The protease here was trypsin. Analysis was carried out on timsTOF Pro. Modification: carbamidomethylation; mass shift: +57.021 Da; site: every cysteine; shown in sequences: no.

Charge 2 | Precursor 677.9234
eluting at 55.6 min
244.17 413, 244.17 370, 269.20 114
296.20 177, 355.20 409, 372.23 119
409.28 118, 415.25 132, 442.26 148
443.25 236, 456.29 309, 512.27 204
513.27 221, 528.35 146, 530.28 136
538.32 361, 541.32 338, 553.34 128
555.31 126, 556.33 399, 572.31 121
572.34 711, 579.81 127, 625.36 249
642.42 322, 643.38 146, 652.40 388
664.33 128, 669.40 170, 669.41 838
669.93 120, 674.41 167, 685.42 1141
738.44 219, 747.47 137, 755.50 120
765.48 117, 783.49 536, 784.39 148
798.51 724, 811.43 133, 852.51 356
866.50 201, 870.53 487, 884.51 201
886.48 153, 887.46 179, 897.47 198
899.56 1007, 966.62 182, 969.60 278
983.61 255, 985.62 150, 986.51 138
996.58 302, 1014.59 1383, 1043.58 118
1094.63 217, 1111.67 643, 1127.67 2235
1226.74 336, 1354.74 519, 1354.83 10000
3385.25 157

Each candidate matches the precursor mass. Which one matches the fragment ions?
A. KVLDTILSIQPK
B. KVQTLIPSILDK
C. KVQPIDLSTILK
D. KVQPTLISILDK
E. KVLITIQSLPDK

A

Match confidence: 99%
Fragment assignments: parent at 1354.83, y10 at 1127.67, y9 at 1014.59, y6 at 685.42, y8 at 899.56, y7 at 798.51, y5 at 572.34, b10 at 1111.67, b7 at 783.49, b8 at 870.53, y2 at 244.17, y3-NH3 at 355.20, b10^2 at 556.33, b6-H2O at 652.40, b8-H2O at 852.51, y11 at 1226.74, b4 at 456.29, y9-H2O at 996.58, b9 at 983.61, b10-NH3 at 1094.63, parent-NH3^2 at 669.40, y5-NH3 at 555.31, a7 at 755.50, y3 at 372.23, b7-H2O at 765.48